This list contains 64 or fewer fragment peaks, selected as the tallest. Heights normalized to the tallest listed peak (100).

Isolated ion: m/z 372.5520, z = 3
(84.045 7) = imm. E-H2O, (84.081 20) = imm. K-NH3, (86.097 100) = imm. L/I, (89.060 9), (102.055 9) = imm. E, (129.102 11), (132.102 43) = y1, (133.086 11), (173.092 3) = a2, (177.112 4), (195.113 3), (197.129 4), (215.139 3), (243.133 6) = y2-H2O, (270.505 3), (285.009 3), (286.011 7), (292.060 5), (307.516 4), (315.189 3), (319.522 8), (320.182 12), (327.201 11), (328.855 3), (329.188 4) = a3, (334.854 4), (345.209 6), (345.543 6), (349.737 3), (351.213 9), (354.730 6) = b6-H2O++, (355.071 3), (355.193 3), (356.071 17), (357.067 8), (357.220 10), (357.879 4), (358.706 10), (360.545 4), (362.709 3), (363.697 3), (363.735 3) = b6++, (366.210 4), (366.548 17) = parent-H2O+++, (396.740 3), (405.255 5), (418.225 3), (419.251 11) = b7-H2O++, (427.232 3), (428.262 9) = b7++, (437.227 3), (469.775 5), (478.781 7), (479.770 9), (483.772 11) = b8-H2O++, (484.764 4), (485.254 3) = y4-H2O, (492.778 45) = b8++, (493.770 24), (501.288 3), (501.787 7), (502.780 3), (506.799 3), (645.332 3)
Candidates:
1. AERKKIEEL, 85%
Theoretical neutral mass: 1114.6346 Da
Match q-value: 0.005
Protein: Pre-mRNA-splicing factor CWC25 homolog (CWC25, Q9NXE8)
Location: 32-40
Precursor neutral mass: 1114.634 Da

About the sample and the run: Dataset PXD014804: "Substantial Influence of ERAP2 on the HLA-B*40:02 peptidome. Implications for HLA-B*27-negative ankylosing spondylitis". Species of origin: Homo sapiens. Recorded for this sample: strain: HMy2.C1R transfected with HLA-B*40:02; material: B lymphoblastoid cells; extract: HLA class I-bound peptides (W6/32 immunoaffinity, acid elution). The analysis was done without digesting the sample with a protease. Precursors were fragmented using HCD; instrument: Q Exactive.